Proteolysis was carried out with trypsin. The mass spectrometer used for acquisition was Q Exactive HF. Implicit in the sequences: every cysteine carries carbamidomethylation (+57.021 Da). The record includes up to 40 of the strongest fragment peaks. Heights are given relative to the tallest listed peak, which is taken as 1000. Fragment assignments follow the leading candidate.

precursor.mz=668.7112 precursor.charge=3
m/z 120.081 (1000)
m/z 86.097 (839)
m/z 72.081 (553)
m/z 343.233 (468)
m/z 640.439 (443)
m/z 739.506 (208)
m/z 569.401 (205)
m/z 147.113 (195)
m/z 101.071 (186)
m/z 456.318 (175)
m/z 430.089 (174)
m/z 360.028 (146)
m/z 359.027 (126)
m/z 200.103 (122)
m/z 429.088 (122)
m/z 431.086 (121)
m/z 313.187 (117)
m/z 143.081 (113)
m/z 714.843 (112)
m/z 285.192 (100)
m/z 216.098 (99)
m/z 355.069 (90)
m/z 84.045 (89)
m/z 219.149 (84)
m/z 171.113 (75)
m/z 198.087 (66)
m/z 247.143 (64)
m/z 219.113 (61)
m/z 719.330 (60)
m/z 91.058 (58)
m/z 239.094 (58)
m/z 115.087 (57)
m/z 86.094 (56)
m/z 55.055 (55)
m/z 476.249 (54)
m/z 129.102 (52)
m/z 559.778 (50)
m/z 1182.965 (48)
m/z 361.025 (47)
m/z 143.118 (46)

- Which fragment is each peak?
  147.113 (y1), 343.233 (y3), 456.318 (y4), 569.401 (y5), 640.439 (y6), 739.506 (y7), 143.081 (b2), 200.103 (b3), 313.187 (b4), 476.249 (b5), 719.330 (b7), 129.102 (y1-H2O), 115.087 (a2), 285.192 (a4), 143.118 (internal-GL-CO), 171.113 (internal-GL), 198.087 (internal-SQ-H2O), 216.098 (internal-SQ), 219.113 (internal-AF), 219.149 (internal-FV-CO), 247.143 (internal-FV), 72.081 (immonium V), 84.045 (immonium Q-NH3), 86.097 (immonium L/I), 101.071 (immonium Q), 120.081 (immonium F)

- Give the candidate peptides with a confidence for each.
  1. AAGLYDQISQAFVALLPVK, probability 0.99

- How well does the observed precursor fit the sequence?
  The mass error is +1.3 ppm, as the calculated m/z is 668.7103.

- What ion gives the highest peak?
  m/z 120.081, ion immonium F, the immonium ion of phenylalanine.

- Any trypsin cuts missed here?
  None were missed.

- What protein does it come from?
  GMP synthase [glutamine-hydrolyzing] (GUA1, J9VUY6), residues 456 to 474.